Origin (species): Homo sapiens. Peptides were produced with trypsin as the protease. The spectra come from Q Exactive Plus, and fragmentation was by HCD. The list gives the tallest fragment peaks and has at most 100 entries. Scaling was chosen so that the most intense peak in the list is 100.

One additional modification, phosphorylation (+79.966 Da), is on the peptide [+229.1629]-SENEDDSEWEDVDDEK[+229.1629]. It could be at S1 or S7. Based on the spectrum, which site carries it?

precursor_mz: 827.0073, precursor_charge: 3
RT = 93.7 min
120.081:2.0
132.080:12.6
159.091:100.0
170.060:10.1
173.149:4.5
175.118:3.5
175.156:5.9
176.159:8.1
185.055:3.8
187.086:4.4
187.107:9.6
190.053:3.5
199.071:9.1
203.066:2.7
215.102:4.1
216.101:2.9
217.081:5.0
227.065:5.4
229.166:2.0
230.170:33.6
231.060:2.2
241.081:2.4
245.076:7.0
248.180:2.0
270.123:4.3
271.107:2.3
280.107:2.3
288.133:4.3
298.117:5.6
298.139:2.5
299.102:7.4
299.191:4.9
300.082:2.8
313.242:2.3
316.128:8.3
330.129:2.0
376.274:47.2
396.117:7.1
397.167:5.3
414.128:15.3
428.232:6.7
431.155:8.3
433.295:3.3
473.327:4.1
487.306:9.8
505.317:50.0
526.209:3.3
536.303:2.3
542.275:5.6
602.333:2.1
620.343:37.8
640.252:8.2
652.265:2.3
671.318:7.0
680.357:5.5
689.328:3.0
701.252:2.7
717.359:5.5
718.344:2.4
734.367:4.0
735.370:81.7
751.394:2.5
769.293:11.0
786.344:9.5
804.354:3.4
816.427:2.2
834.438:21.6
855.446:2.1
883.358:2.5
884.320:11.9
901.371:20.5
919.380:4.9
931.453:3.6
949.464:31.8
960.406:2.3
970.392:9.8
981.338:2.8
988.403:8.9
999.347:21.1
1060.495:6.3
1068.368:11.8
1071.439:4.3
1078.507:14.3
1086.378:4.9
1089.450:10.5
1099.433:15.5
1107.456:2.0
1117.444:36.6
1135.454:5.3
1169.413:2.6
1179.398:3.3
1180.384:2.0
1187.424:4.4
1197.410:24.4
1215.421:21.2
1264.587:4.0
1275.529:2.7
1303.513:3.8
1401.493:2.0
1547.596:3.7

The modification is on S1: [+229.1629]-S[+79.9663]ENEDDSEWEDVDDEK[+229.1629]. The site that agrees with b4 at 769.293, b5 at 884.320 and b6 at 999.347 is S1 and not S7.

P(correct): 99%
Peak assignments: 376.274 is y1 | 505.317 is y2 | 620.343 is y3 | 735.370 is y4 | 834.438 is y5 | 949.464 is y6 | 1078.507 is y7 | 1264.587 is y8 | 397.167 is b1 | 526.209 is b2 | 640.252 is b3 | 769.293 is b4 | 884.320 is b5 | 999.347 is b6 | 1086.378 is b7 | 1215.421 is b8 | 1401.493 is b9 | 487.306 is y2-H2O | 602.333 is y3-H2O | 717.359 is y4-H2O | 718.344 is y4-NH3 | 816.427 is y5-H2O | 931.453 is y6-H2O | 1060.495 is y7-H2O | 428.232 is b2-H3PO4 | 542.275 is b3-H3PO4 | 671.318 is b4-H3PO4 | 786.344 is b5-H3PO4 | 901.371 is b6-H3PO4 | 981.338 is b6-H2O | 988.403 is b7-H3PO4 | 1068.368 is b7-H2O | 1117.444 is b8-H3PO4 | 1197.410 is b8-H2O | 1303.513 is b9-H3PO4 | 1547.596 is b11-H3PO4 | 1187.424 is a8 | 185.055 is int(DS-H2O) | 187.107 is int(DV-CO) | 199.071 is int(SE-H2O) | 203.066 is int(DS) | 215.102 is int(DV) | 217.081 is int(SE) | 227.065 is int(ED-H2O) | 231.060 is int(DD) | 245.076 is int(ED) | 288.133 is int(EW-CO) | 298.117 is int(EW-H2O) | 316.128 is int(EW) | 330.129 is int(DVD) | 431.155 is int(WED) | 159.091 is immonium W | 230.170 is whole tag